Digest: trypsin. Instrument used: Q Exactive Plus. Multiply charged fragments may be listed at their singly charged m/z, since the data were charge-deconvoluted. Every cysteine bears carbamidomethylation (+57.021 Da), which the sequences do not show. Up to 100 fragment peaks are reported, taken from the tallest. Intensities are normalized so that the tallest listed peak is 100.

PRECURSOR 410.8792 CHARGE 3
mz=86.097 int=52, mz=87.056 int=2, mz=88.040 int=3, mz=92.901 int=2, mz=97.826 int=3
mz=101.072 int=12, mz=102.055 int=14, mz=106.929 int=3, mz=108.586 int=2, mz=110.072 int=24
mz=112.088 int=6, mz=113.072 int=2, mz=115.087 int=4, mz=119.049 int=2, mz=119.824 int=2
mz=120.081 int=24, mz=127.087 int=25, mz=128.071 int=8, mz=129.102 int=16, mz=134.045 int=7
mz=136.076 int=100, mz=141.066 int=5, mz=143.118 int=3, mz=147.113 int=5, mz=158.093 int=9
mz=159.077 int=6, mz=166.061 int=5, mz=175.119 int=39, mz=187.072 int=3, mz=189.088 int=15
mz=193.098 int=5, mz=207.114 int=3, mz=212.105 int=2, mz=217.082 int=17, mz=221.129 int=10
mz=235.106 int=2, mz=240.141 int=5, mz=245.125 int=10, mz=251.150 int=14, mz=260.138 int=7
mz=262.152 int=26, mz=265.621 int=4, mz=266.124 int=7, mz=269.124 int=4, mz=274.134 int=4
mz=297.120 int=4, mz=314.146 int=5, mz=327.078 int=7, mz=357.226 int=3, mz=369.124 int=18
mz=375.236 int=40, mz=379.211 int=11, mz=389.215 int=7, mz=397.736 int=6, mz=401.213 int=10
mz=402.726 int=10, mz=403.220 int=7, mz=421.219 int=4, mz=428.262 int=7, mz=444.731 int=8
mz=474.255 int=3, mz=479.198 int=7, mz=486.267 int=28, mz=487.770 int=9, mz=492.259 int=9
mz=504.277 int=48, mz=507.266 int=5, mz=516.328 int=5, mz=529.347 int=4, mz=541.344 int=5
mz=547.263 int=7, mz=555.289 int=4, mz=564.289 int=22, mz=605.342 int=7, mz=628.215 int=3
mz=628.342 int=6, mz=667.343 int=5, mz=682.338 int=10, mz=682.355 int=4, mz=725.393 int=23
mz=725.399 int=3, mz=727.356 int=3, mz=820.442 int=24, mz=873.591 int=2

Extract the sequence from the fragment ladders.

The precursor ion at m/z 410.8792 carries charge 3+, so its neutral mass is 1229.616 Da.

y-ion series, C-terminus onward, starting at 19.018 (water plus a proton):
y1 175.119: +156.101 = R
y2 262.152: +87.033 = S
y3 375.236: +113.084 = L/I
y4 504.277: +129.041 = E
y5 667.343: +163.066 = Y
How far from the last y ion to MH+? 563.28 = a gap that this step does not resolve

Reading from the N-terminal end, the b series starts at a proton (1.007):
b2 251.150: +250.143 = a mass that would fit H + L/I
b3 379.211: +128.061 = Q
b4 507.266: +128.055 = Q
b5 564.289: +57.023 = G
b6 727.356: +163.067 = Y

That gives [250.143]QQGYELSR; these steps do not settle the rest. Leu and Ile weigh the same, so both are written L.

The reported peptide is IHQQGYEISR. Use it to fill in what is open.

IH weighs 250.143, for the gap of 250.143.
Its calculated mass is 1229.615 Da, and the precursor gives 1229.616.

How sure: 99%
Matched peaks: y1 = 175.12 | y2 = 262.15 | y3 = 375.24 | y4 = 504.28 | y5 = 667.34 | b2 = 251.15 | b3 = 379.21 | b4 = 507.27 | b5 = 564.29 | b6 = 727.36 | y1-NH3 = 158.09 | y2-NH3 = 245.13 | y3-H2O = 357.23 | y4-H2O = 486.27 | b5-NH3 = 547.26 | b5-NH3++ = 274.13 | internal HQ = 266.12 | internal QQG = 314.15 | imm. L/I = 86.10 | imm. Q = 101.07 | imm. E = 102.06 | imm. H = 110.07 | imm. R-NH3 = 112.09 | imm. Y = 136.08